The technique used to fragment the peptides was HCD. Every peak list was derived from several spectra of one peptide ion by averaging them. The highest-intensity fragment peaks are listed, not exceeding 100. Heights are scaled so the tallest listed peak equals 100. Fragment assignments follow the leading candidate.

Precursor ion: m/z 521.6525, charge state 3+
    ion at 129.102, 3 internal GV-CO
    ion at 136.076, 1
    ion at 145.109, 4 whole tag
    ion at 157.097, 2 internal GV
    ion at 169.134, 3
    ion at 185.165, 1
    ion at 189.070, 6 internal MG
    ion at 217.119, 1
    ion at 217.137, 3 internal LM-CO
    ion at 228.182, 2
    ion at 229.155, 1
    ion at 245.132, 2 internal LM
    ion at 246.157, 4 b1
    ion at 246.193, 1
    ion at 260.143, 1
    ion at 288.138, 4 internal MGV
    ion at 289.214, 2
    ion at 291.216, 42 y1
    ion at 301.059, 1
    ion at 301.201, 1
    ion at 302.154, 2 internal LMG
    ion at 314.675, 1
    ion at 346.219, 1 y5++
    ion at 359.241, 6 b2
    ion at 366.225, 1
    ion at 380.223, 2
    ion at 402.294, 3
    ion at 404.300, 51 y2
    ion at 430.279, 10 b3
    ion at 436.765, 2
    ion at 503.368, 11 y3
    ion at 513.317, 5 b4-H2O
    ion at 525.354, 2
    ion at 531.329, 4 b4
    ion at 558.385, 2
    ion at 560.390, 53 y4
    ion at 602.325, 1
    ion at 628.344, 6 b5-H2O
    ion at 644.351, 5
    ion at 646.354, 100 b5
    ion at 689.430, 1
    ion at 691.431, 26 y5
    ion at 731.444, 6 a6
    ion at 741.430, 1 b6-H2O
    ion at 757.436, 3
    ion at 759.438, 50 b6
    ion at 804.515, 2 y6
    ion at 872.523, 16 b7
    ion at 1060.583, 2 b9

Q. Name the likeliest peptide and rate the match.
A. {"(itraq4)-TLATDILMGVLK(itraq4)": "almost certain, 99%"}